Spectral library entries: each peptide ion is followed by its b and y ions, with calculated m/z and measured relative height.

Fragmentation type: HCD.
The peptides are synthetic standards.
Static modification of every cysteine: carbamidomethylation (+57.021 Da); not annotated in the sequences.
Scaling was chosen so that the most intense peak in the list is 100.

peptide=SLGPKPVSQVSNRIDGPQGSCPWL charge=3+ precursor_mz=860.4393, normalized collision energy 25
1) 201.123;2 b(2)
2) 242.150;3 b(5)++
3) 258.145;1 b(3)
4) 318.181;12 y(2)
5) 415.234;80 y(3)
6) 483.293;2 b(5)
7) 497.290;2 b(10)++
8) 575.265;13 y(4)
9) 675.878;11 b(13)++
10) 679.414;3 b(7)
11) 719.318;2 y(6)
12) 732.420;16 b(14)++
13) 789.934;29 b(15)++
14) 818.444;14 b(16)++
15) 843.407;2 y(15)++
16) 866.971;2 b(17)++
17) 894.504;5 b(9)
18) 931.000;32 b(18)++
19) 944.429;3 y(8)
20) 959.511;10 b(19)++
21) 993.573;2 b(10)
22) 1001.451;4 y(9)
23) 1003.027;23 b(20)++
24) 1083.042;100 b(21)++
25) 1578.860;4 b(15)

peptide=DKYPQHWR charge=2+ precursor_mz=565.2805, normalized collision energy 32
1) 175.119;73 y(1)
2) 244.129;29 b(2)
3) 362.188;17 y(5)++
4) 407.193;25 b(3)
5) 507.767;26 y(7)++
6) 723.369;100 y(5)
7) 886.432;18 y(6)
8) 955.442;15 b(7)

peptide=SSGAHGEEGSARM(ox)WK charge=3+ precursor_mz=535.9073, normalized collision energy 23
1) 147.113;7 y(1)
2) 175.071;20 b(2)
3) 232.093;13 b(3)
4) 303.130;19 b(4)
5) 426.213;45 y(7)++
6) 440.189;25 b(5)
7) 490.735;24 y(8)++
8) 583.767;98 y(10)++
9) 626.253;11 b(7)
10) 637.265;5 b(13)++
11) 652.296;100 y(11)++
12) 687.815;11 y(12)++
13) 716.325;68 y(13)++
14) 730.305;20 b(14)++
15) 759.841;7 y(14)++

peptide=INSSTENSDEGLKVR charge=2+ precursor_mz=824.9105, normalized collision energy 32
1) 175.119;34 y(1)
2) 228.134;69 b(2)
3) 274.187;28 y(2)
4) 315.166;31 b(3)
5) 402.198;3 b(4)
6) 402.282;41 y(3)
7) 509.270;8 y(9)++
8) 515.366;4 y(4)
9) 572.388;42 y(5)
10) 573.791;8 y(10)++
11) 624.315;19 y(11)++
12) 632.289;4 b(6)
13) 667.831;34 y(12)++
14) 701.430;59 y(6)
15) 711.347;88 y(13)++
16) 768.368;77 y(14)++
17) 903.489;63 y(8)
18) 948.391;2 b(9)
19) 1017.532;100 y(9)
20) 1146.575;62 y(10)
21) 1247.623;59 y(11)
22) 1334.655;38 y(12)
23) 1421.687;48 y(13)
24) 1535.730;3 y(14)

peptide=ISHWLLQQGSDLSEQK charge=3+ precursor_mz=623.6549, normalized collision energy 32
1) 147.113;14 y(1)
2) 201.123;15 b(2)
3) 275.171;26 y(2)
4) 302.669;1 y(5)++
5) 319.176;5 b(5)++
6) 338.182;29 b(3)
7) 375.719;7 b(6)++
8) 403.698;1 y(7)++
9) 404.214;13 y(3)
10) 439.748;14 b(7)++
11) 491.246;52 y(4)
12) 503.777;5 b(8)++
13) 524.262;62 b(4)
14) 532.288;3 b(9)++
15) 560.267;3 y(10)++
16) 575.804;1 b(10)++
17) 604.330;36 y(5)
18) 633.317;1 b(11)++
19) 637.346;100 b(5)
20) 719.357;30 y(6)
21) 750.430;47 b(6)
22) 766.391;10 y(13)++
23) 806.389;30 y(7)
24) 834.921;1 y(14)++
25) 863.411;86 y(8)
26) 878.488;18 b(7)
27) 991.469;17 y(9)
28) 1006.547;3 b(8)
29) 1063.568;1 b(9)
30) 1119.528;2 y(10)
31) 1150.600;1 b(10)
32) 1265.627;1 b(11)

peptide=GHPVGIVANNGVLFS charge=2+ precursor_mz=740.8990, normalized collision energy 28
1) 106.050;4 y(1)
2) 195.088;20 b(2)
3) 253.118;72 y(2)
4) 366.202;15 y(3)
5) 366.214;15 b(8)++
6) 391.209;10 b(4)
7) 423.235;6 b(9)++
8) 448.230;7 b(5)
9) 480.257;10 b(10)++
10) 508.767;100 b(11)++
11) 558.301;49 b(12)++
12) 614.844;22 b(13)++
13) 660.383;27 b(7)
14) 688.378;15 b(14)++
15) 731.420;28 b(8)
16) 845.463;9 b(9)
17) 920.484;5 y(9)
18) 959.506;11 b(10)
19) 1016.527;36 b(11)
20) 1115.596;83 b(12)
21) 1228.680;49 b(13)